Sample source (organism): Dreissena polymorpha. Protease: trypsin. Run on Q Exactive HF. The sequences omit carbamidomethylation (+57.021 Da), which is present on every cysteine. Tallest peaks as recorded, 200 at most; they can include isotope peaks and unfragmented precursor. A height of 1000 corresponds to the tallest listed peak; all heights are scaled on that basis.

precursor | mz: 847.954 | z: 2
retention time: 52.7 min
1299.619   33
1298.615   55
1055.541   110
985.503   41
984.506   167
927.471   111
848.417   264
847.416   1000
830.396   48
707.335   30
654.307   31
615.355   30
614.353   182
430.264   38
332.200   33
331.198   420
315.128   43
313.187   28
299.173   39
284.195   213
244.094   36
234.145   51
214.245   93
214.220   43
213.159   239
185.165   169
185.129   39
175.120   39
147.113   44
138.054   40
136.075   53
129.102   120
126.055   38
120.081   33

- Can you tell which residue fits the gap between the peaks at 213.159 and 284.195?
  The interval measures 71.036 and matches alanine (A), residue mass 71.037.

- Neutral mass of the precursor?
  By the relation M = (m/z − 1.00728) × 2, M is 1693.893 Da.

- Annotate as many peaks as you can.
  331.198 y3, 213.159 b2, 284.195 b3, 614.353 y6, 185.165 a2, 984.506 y10, 129.102 y1-H2O, 927.471 y9, 1055.541 y11, 1298.615 y13, 234.145 y2, 147.113 y1, 315.128 int. NEA, 985.503 y10 iso1, 185.129 int. IA, 299.173 int. ALN, 430.264 y4, 244.094 int. NE, 332.200 y3 iso1, 1299.619 y13 iso1, 615.355 y6 iso1, 313.187 y3-H2O

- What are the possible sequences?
  VIALNEAGPSEPSVPSK (secure)

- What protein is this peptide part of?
  non-specific serine/threonine protein kinase (DPMN_000993, A0A9D4MKL8), residues 1280 to 1296.

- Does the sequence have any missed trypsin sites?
  No missed sites.